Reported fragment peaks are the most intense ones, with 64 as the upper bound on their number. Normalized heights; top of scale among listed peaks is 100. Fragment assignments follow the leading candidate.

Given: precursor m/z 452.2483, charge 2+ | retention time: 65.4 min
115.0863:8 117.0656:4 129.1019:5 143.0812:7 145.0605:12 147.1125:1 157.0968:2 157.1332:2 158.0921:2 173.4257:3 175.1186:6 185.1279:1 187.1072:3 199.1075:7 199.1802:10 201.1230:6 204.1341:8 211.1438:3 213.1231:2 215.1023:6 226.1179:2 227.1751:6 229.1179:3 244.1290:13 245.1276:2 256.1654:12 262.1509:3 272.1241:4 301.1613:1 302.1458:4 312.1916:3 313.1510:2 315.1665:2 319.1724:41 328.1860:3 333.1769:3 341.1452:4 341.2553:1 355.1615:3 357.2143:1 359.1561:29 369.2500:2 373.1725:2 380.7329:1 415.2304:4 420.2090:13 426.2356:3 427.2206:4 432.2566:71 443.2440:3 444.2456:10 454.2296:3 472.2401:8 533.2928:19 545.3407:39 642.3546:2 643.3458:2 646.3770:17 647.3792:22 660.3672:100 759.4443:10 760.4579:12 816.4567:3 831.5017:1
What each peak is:
117.07,a2
129.10,int GV-CO
145.06,b2
157.10,int GV
158.09,y1-NH3
175.12,y1
187.11,int VD-CO
199.18,int II-CO
201.12,int DI-CO
215.10,int VD
226.12,b3-H2O
227.18,int II
229.12,int DI
244.13,b3
245.13,y2-NH3
262.15,y2
272.12,int GVD
301.16,y3-H2O
302.15,y3-NH3
319.17,y3
328.19,int VDI
341.15,b4-H2O
359.16,b4
415.23,y4-NH3
432.26,y4
443.24,parent-H2O++
444.25,a5
454.23,b5-H2O
472.24,b5
545.34,y5
643.35,y6-NH3
660.37,y6
816.46,y8
Sequence: SGVDIIGSR, 0.99
Mods: none
Formula: C37H66N12O14
Explained intensity: 70%
Bonds covered: 8 of 8
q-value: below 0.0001
Protein match: Glucan-binding YG repeat protein (ABID13_002364, A0ABV2FXG7)
Likely interfering peptide: AAILLSEGK [z=2] - b2 143.08, y1 147.11, y2 204.13, b3 256.17, y3 333.18, b4 369.25, y4 420.21, y5 533.29, y6 646.38

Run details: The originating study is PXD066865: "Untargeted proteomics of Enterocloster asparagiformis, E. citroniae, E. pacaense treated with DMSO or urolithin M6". Recorded for this sample: material: cell lysate; treatment: vehicle (DMSO); time: 4 h. Digestion: trypsin. The instrument used was Orbitrap Fusion.